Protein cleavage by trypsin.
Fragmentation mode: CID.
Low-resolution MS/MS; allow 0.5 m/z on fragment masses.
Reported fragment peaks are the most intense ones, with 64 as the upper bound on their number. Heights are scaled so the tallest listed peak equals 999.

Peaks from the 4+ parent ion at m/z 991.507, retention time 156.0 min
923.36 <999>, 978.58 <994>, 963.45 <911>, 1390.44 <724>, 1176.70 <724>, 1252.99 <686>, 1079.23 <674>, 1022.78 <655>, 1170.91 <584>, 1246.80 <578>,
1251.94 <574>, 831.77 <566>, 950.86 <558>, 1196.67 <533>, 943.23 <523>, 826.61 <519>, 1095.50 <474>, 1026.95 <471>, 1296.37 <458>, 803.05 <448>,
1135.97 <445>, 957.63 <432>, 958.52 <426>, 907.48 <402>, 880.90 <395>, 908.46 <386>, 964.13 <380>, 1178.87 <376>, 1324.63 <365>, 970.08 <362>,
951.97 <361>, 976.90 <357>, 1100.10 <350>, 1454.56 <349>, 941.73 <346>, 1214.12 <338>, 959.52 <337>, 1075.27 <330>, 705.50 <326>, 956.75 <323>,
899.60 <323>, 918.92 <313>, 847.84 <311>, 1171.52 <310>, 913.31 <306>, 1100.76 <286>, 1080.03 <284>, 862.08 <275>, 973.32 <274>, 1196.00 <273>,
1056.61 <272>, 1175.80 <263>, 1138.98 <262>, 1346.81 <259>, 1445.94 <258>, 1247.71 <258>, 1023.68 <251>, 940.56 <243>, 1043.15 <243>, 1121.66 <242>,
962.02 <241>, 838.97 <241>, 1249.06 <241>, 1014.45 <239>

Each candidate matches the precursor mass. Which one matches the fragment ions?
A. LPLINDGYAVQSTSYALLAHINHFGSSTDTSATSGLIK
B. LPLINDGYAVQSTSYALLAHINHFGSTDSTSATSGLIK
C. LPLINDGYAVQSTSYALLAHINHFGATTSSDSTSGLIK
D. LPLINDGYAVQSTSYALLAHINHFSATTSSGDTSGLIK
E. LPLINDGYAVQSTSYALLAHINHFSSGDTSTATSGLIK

(C)
Matched b and y ions by option: 25 for A, 27 for B, 31 for C, 25 for D and 25 for E.

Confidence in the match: 99%
Interpreted peaks:
705.50  y7
862.08  y17++
907.48  y9
940.56  b9-NH3
957.63  b9
970.08  y28+++
1022.78  y20++
1056.61  b10
1079.23  y21++
1095.50  y11
1135.97  y22++
1171.52  y23++
1196.67  y12
1246.80  b23++
1252.99  y24++
1296.37  y25++
1324.63  y14
1346.81  y26++
1390.44  y27++
1454.56  y28++